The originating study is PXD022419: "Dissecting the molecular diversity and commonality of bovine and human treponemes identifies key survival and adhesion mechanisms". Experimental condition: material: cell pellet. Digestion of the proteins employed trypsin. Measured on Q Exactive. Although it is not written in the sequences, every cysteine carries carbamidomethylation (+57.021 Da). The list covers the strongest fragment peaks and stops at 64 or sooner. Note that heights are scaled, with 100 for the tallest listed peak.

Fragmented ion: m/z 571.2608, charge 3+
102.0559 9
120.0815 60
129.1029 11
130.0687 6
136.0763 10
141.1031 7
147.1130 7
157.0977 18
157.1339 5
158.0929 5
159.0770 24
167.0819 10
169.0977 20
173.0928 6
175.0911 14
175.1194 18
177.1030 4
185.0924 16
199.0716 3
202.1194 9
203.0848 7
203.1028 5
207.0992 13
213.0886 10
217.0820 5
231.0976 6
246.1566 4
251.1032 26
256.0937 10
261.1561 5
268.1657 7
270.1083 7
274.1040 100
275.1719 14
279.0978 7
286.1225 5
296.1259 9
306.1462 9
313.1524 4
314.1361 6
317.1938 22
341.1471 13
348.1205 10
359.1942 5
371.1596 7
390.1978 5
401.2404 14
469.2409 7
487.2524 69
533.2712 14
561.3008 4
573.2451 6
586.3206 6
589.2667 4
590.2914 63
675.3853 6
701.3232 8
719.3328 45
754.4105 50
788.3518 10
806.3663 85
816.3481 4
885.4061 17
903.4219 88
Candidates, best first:
- MATETGFAPSEGSEAAR, 99%
Formula: C70H110N20O28S
Order not shown by the fragments: M1-A2, T3-A8, S13-E14
Matched peaks:
102.0559 → imm E
120.0815 → imm F
141.1031 → int(AP-CO)
157.0977 → int(PS-CO)
158.0929 → y1-NH3+
167.0819 → int(PS-H2O)
169.0977 → int(AP)
173.0928 → int(AT)
175.0911 → a2+
175.1194 → y1+
185.0924 → int(PS)
199.0716 → int(SE-H2O)
203.0848 → b2+
203.1028 → int(TE-CO)
213.0886 → int(TE-H2O)
217.0820 → int(SE)
231.0976 → int(TE)
246.1566 → y2+
286.1225 → b3-H2O+
296.1259 → int(PSE-H2O)
306.1462 → int(TGF)
314.1361 → int(PSE)
317.1938 → y3+
371.1596 → int(PSEG)
533.2712 → y5+
590.2914 → y6+
701.3232 → y7-H2O+
719.3328 → y7+
788.3518 → y8-H2O+
806.3663 → y8+
885.4061 → y9-H2O+
903.4219 → y9+
Apparently also in the isolation window: TGDIPAVPDGAK, 2+, precursor 570.80. Ions: y1+ 147.1130, b2+ 159.0770, b3+ 274.1040, y3+ 275.1719, y4+ 390.1978, y5+ 487.2524, y6+ 586.3206, y8+ 754.4105